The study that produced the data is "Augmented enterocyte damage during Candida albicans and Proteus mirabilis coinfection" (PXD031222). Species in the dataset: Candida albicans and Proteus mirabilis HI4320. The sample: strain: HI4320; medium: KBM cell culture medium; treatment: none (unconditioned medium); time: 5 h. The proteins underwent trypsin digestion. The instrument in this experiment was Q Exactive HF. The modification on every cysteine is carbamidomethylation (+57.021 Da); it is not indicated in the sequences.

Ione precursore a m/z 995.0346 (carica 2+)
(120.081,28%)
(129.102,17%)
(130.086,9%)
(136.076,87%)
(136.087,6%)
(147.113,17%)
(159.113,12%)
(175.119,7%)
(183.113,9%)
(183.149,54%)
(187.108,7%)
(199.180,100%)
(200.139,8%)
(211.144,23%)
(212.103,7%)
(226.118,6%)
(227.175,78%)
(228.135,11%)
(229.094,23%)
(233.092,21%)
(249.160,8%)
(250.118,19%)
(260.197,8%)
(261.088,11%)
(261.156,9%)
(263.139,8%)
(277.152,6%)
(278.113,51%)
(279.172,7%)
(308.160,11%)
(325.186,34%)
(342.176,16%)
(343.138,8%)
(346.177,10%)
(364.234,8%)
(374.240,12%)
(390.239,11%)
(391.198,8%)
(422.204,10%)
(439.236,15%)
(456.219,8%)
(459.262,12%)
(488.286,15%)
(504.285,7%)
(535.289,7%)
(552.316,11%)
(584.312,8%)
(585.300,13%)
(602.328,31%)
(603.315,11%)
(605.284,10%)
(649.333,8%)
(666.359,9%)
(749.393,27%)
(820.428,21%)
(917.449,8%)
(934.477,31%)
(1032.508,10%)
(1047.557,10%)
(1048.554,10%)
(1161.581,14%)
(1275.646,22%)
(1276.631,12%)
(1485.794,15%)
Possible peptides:
* LIYNPINNLNAFNNNIK [99%]
Elemental formula: C90H141N25O26
Monoisotopic mass: 1988.0480 Da
Explained intensity: 77%
Residues whose order the peaks leave open: P5-I6
Peak labels:
(120.081,28%) <imm(F)>
(129.102,17%) <y1-H2O+>
(130.086,9%) <y1-NH3+>
(136.076,87%) <imm(Y)>
(136.087,6%) <none>
(147.113,17%) <y1+>
(159.113,12%) <none>
(175.119,7%) <none>
(183.113,9%) <none>
(183.149,54%) <int. PI-CO>
(187.108,7%) <none>
(199.180,100%) <a2+>
(200.139,8%) <int. IN-CO>
(211.144,23%) <int. PI>
(212.103,7%) <int. NP>
(226.118,6%) <none>
(227.175,78%) <b2+>
(228.135,11%) <int. IN>
(229.094,23%) <int. NN>
(233.092,21%) <none>
(249.160,8%) <none>
(250.118,19%) <int. YN-CO>
(260.197,8%) <y2+>
(261.088,11%) <none>
(261.156,9%) <none>
(263.139,8%) <none>
(277.152,6%) <none>
(278.113,51%) <int. YN>
(279.172,7%) <none>
(308.160,11%) <none>
(325.186,34%) <int. NPI>
(342.176,16%) <int. INN>
(343.138,8%) <int. NNN>
(346.177,10%) <none>
(364.234,8%) <none>
(374.240,12%) <y3+>
(390.239,11%) <b3+>
(391.198,8%) <int. IYN>
(422.204,10%) <none>
(439.236,15%) <none>
(456.219,8%) <int. NNLN>
(459.262,12%) <none>
(488.286,15%) <y4+>
(504.285,7%) <b4+>
(535.289,7%) <none>
(552.316,11%) <int. PINNL>
(584.312,8%) <b5-NH3+>
(585.300,13%) <y5-NH3+>
(602.328,31%) <y5+>
(603.315,11%) <none>
(605.284,10%) <none>
(649.333,8%) <none>
(666.359,9%) <int. PINNLN>
(749.393,27%) <y6+>
(820.428,21%) <y7+>
(917.449,8%) <y8-NH3+>
(934.477,31%) <y8+>
(1032.508,10%) <none>
(1047.557,10%) <y9+>
(1048.554,10%) <y9+ isotope>
(1161.581,14%) <none>
(1275.646,22%) <y11+>
(1276.631,12%) <none>
(1485.794,15%) <y13+>